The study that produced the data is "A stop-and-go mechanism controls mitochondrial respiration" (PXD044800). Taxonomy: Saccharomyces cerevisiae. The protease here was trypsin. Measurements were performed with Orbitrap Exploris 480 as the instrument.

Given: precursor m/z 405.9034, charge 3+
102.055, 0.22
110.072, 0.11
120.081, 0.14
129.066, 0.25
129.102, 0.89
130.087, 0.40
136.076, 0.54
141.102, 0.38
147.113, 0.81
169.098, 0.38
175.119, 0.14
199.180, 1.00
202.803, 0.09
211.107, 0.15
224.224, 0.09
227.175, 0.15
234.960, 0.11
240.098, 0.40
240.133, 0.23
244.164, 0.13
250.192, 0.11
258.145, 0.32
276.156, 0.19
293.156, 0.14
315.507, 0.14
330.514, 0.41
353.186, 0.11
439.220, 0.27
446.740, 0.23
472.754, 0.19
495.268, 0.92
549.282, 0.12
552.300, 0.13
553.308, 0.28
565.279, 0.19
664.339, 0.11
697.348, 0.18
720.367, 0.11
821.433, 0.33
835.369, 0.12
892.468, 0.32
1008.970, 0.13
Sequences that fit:
1. LLPAAK[Carbamidomethyl]TSTEK (prob. 75%)
Fragment ions:
102.055, 0.22 (E immonium)
110.072, 0.11 (unassigned)
120.081, 0.14 (unassigned)
129.066, 0.25 (unassigned)
129.102, 0.89 (y1-18)
130.087, 0.40 (y1-17)
136.076, 0.54 (unassigned)
141.102, 0.38 (int(PA-28))
147.113, 0.81 (y1)
169.098, 0.38 (int(PA))
175.119, 0.14 (unassigned)
199.180, 1.00 (a2)
202.803, 0.09 (unassigned)
211.107, 0.15 (unassigned)
224.224, 0.09 (unassigned)
227.175, 0.15 (b2)
234.960, 0.11 (unassigned)
240.098, 0.40 (unassigned)
240.133, 0.23 (int(PAA))
244.164, 0.13 (unassigned)
250.192, 0.11 (unassigned)
258.145, 0.32 (y2-18)
276.156, 0.19 (y2)
293.156, 0.14 (unassigned)
315.507, 0.14 (unassigned)
330.514, 0.41 (y9^3)
353.186, 0.11 (unassigned)
439.220, 0.27 (unassigned)
446.740, 0.23 (y8^2)
472.754, 0.19 (unassigned)
495.268, 0.92 (y9^2)
549.282, 0.12 (unassigned)
552.300, 0.13 (unassigned)
553.308, 0.28 (unassigned)
565.279, 0.19 (y5)
664.339, 0.11 (unassigned)
697.348, 0.18 (unassigned)
720.367, 0.11 (unassigned)
821.433, 0.33 (y7)
835.369, 0.12 (unassigned)
892.468, 0.32 (y8)
1008.970, 0.13 (unassigned)